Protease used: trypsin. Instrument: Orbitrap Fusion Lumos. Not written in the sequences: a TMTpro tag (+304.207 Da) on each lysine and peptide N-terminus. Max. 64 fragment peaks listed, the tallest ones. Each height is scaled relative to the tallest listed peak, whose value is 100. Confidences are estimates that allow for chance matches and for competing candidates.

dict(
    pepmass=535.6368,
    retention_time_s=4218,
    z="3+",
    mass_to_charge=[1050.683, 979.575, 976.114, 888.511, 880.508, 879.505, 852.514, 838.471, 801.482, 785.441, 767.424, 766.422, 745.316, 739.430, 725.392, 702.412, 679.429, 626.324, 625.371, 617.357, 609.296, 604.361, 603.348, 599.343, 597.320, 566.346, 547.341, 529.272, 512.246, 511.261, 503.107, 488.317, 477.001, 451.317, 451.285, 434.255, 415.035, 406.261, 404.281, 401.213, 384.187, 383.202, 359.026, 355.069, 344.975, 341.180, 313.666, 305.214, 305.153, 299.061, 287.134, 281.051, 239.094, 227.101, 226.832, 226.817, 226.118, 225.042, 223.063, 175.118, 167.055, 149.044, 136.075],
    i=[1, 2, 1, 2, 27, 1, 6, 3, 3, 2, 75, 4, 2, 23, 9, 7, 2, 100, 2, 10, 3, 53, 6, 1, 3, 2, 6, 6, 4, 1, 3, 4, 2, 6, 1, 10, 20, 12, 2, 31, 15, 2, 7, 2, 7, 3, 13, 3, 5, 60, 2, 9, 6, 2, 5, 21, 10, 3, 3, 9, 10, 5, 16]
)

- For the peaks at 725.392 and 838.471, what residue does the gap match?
  Peak-to-peak difference 113.079; matches leucine or isoleucine (L/I), residue mass 113.084.

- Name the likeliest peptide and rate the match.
  ELGYLVPQPER, almost certain

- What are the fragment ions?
  imm. Y (136.075), y1 (175.118), internal PQ (226.118), internal PE (227.101), y2-NH3 (287.134), y5-NH3^2+ (305.153), intact tag (305.214), y5^2+ (313.666), y3-H2O (383.202), y3-NH3 (384.187), y3 (401.213), a1 (406.261), b1 (434.255), y4-H2O (511.261), y4-NH3 (512.246), y4 (529.272), b2 (547.341), b3 (604.361), y5-NH3 (609.296), y5 (626.324), y6 (725.392), a4 (739.430), b4 (767.424), y7 (838.471), a5 (852.514), b5 (880.508), b6 (979.575)

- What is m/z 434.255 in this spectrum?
  The peak at m/z 434.255 is the ion b1, which here means the first residue (E), charge 1+.

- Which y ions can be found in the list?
  y1, y3, y4, y5, y6 and y7.

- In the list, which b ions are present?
  b1, b2, b3, b4, b5 and b6.